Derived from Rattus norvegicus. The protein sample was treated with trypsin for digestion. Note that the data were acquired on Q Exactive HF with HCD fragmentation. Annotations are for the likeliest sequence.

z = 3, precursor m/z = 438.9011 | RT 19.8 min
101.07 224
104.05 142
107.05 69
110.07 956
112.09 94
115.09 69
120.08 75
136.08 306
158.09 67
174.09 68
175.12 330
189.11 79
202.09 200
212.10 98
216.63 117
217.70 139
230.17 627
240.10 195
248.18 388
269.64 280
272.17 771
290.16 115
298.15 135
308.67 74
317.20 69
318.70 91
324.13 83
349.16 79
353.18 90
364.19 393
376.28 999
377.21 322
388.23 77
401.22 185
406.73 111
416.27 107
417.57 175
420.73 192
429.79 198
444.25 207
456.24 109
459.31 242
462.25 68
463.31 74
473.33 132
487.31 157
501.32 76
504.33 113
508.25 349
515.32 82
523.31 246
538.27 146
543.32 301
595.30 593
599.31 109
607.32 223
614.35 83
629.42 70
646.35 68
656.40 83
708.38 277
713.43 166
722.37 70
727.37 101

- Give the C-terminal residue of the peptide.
  R, that is, arginine.

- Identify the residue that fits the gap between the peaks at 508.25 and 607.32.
  With a residue mass of 99.07, valine (V) matches the gap of 99.07.

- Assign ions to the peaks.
  y1 +R 175.12; y2 +P 272.17; y3 +E 401.22; y4 +H 538.27; y4 2+ 269.64; y5 +G 595.30; y5 2+ 298.15; y6 +L 708.38; b1 +(tmt)-M(ox) 377.21; b2 +M 508.25; b3 +V 607.32; y1-NH3 158.09; b2-CH4SO 444.25; b3-CH4SO 543.32; b4-CH4SO 656.40; b5-CH4SO 713.43; precursor-CH4SO 3+ 417.57; internal GHE 324.13; M immonium 104.05; H immonium 110.07; R-NH3 immonium 112.09; tag ion 230.17

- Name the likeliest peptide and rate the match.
  (tmt)-M(ox)MVLGHEPR, probability 98%

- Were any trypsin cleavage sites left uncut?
  No missed cleavages.

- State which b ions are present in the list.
  b1, b2 and b3.